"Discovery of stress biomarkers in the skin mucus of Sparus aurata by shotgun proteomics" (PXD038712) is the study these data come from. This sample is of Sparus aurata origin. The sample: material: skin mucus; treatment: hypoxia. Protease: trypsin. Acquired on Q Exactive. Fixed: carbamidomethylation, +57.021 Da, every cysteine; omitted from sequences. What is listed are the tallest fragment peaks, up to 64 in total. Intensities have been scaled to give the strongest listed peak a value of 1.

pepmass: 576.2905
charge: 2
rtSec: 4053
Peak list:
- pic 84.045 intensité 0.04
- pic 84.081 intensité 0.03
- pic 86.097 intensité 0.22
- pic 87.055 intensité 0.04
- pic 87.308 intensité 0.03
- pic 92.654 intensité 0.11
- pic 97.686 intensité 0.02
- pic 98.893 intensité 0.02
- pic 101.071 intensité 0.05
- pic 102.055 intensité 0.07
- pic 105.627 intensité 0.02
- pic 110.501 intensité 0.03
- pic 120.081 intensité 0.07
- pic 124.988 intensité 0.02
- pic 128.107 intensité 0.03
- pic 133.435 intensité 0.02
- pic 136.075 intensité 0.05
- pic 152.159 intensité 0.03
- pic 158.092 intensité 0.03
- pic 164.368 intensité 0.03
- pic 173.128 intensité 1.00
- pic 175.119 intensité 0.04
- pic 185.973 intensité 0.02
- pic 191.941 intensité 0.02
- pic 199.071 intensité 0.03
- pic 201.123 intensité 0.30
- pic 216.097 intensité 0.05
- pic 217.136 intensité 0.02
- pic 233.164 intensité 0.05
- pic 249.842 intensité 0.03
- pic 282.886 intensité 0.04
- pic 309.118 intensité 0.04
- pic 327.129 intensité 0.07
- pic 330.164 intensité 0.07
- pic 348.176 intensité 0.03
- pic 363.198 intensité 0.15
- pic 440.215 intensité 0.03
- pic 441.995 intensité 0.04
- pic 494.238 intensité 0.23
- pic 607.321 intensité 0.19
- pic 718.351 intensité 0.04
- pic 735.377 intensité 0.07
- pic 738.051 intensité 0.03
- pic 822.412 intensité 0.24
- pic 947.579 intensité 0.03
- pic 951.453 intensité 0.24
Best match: SLESQLMSTR 0.99
Mods: none; Molecular formula: C46H82N14O18S; Calculated mass: 1150.5652 Da; Mass error: +1.1 ppm; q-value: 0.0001; Protein match: POF1B helix-loop-helix domain-containing protein (pof1b, A0A671VND1); Protein positions: 153-162
Fragment ions: 84.05: imm E-H2O, 86.10: imm L/I, 101.07: imm Q, 102.06: imm E, 158.09: y1-NH3, 173.13: a2, 175.12: y1, 201.12: b2, 216.10: internal-SQ, 330.16: b3, 363.20: y3, 494.24: y4, 607.32: y5, 718.35: y6-NH3, 735.38: y6, 822.41: y7, 951.45: y8